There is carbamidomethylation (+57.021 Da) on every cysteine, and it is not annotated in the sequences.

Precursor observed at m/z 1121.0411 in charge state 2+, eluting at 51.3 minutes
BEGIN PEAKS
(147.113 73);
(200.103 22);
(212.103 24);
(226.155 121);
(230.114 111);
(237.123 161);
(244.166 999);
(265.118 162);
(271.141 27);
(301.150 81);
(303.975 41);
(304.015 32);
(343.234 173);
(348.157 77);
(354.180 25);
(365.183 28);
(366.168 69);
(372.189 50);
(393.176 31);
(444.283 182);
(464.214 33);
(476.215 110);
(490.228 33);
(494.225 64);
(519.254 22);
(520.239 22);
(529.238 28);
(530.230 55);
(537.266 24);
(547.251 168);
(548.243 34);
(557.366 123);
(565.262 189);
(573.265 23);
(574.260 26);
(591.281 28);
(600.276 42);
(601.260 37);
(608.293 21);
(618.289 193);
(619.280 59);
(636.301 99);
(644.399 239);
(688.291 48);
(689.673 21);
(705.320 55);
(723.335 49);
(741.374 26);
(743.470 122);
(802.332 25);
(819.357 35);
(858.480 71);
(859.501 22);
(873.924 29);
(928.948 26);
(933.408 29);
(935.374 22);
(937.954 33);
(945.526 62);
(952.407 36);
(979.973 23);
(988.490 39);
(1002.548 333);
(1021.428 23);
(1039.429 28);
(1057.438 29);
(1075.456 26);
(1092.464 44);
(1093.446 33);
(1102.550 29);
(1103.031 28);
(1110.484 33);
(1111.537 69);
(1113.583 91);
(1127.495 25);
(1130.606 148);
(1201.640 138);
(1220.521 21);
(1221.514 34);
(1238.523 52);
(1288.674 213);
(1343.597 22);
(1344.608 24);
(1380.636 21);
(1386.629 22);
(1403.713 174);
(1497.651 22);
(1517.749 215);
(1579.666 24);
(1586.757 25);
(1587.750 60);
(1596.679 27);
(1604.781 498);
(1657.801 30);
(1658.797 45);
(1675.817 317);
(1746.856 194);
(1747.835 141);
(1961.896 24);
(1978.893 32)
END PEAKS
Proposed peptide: TYTQAASNDSAQGSDVSLTVPK isolated at M+1 - 0.90
Modified residues: none; Elemental formula: C93H150N26O38; Calculated mass: 2239.0604 Da; Explained intensity: 86%; Backbone bonds with an ion: 19 of 21; Order taken from the database: T1-Y2, S14-D15
Fragment assignments: y1 147.113, y2 244.166, y3 343.234, y4 444.283, y5 557.366, y6 644.399, y7 743.470, y9 945.526, y10 1002.548, y11 1130.606, y12 1201.640, y13 1288.674, y14 1403.713, y15 1517.749, y16 1604.781, y17 1675.817, y18 1746.856, y18(2+) 873.924, y19(2+) 937.954, y20(2+) 988.490, b2 265.118, b3 366.168, b4 494.225, b5 565.262, b6 636.301, b7 723.335, b9 952.407, b10 1039.429, b11 1110.484, b12 1238.523, b16 1596.679, y2-H2O 226.155, y11-NH3 1113.583, y16-H2O 1586.757, y16-NH3 1587.750, y17-H2O 1657.801, y17-NH3 1658.797, y19-H2O(2+) 928.948, y20-NH3(2+) 979.973, b3-H2O 348.157, b4-H2O 476.215, b5-H2O 547.251, b6-H2O 618.289, b6-NH3 619.280, b7-H2O 705.320, b8-H2O 819.357, b9-NH3 935.374, b10-H2O 1021.428, b11-H2O 1092.464, b11-NH3 1093.446, b12-H2O 1220.521, b12-NH3 1221.514, b16-NH3 1579.666, b20-H2O 1978.893, a2 237.123, a5 537.266, precursor-H2O(2+) 1111.537, internal-QA 200.103, internal-TQ-H2O 212.103, internal-TQ 230.114, internal-QAA 271.141, internal-TQA 301.150, internal-TQAA 372.189, internal-YTQ 393.176, internal-YTQA 464.214

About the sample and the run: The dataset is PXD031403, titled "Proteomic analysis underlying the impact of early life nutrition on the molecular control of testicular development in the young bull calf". Source species: Bos taurus. Digestion of the proteins employed trypsin. Instrument used: Q Exactive. Fragmentation used: HCD.